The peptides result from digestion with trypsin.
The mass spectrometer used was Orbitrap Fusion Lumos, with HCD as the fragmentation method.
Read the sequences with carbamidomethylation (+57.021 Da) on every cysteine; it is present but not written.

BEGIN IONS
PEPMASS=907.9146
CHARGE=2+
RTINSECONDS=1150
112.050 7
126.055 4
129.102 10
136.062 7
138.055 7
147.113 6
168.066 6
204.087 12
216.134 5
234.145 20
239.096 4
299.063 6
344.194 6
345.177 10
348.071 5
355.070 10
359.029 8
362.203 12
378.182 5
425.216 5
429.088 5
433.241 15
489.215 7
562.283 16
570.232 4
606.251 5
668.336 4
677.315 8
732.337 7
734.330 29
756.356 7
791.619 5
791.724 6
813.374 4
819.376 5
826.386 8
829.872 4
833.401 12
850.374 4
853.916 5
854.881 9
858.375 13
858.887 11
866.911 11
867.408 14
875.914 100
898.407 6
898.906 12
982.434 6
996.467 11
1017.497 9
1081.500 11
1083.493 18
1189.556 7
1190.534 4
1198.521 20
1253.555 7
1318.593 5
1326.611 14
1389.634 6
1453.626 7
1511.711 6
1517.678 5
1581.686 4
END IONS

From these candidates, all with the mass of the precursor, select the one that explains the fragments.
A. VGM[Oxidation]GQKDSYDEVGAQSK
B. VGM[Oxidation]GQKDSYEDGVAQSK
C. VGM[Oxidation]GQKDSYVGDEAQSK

Choose C, VGM[Oxidation]GQKDSYVGDEAQSK. The b and y ions that match come to 19 for A, 19 for B and 24 for C.

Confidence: 0.99
Fragment assignments: p-CH4SO++ at 875.914 | y7 at 734.330 | y2 at 234.145 | y11 at 1198.521 | y10 at 1083.493 | y5 at 562.283 | y4 at 433.241 | y12 at 1326.611 | y16++ at 858.375 | p-H2O++ at 898.906 | y8 at 833.401 | y3 at 362.203 | b10 at 1081.500 | y9 at 996.467 | y3-NH3 at 345.177 | a2 at 129.102 | b10-CH4SO at 1017.497 | y16-CH4SO++ at 826.386 | y6 at 677.315 | y14++ at 756.356 | b12 at 1253.555 | b12-CH4SO at 1189.556 | b14 at 1453.626 | b5 at 489.215 | b7 at 732.337 | y1 at 147.113 | b9 at 982.434 | b14-CH4SO at 1389.634 | y3-H2O at 344.194 | y14 at 1511.711 | b5-CH4SO at 425.216 | y2-H2O at 216.134 | b8 at 819.376 | b13-CH4SO at 1318.593 | b15-CH4SO at 1517.678 | y15++ at 829.872 | b15 at 1581.686 | b7-CH4SO at 668.336